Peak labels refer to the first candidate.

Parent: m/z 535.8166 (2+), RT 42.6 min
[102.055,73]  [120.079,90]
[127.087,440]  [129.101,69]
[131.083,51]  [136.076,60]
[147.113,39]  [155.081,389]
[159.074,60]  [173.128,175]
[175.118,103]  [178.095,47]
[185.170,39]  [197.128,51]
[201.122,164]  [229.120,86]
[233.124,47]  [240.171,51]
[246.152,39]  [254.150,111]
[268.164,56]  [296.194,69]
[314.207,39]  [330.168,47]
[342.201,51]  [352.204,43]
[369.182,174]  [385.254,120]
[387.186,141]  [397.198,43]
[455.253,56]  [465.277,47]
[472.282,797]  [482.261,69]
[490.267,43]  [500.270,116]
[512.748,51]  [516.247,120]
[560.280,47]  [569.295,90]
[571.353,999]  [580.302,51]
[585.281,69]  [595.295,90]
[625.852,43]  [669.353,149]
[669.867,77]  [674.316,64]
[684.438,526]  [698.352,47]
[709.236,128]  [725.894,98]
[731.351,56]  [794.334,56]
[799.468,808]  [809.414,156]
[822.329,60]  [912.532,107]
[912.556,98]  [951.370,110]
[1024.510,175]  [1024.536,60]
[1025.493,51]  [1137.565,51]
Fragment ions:
131.08  a2
159.07  b2
175.12  y1
254.15  b3-H2O
342.20  int(LDL)
369.18  b4-H2O
385.25  y3
387.19  b4
455.25  y4-NH3
472.28  y4
482.26  b5-H2O
500.27  b5
571.35  y5
684.44  y6
799.47  y7
912.56  y8
Sequences that fit: {"GTLDLVSPLR": "99%"}
Theoretical neutral mass: 1069.6132 Da; Bond coverage: 7 of 9; Precursor neutral mass: 1069.619 Da

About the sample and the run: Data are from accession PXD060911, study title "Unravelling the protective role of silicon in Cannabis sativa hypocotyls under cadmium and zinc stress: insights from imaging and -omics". Organism: Cannabis sativa. The digesting enzyme was trypsin. Fragmentation was carried out by CID, with TripleTOF 6600 as the instrument.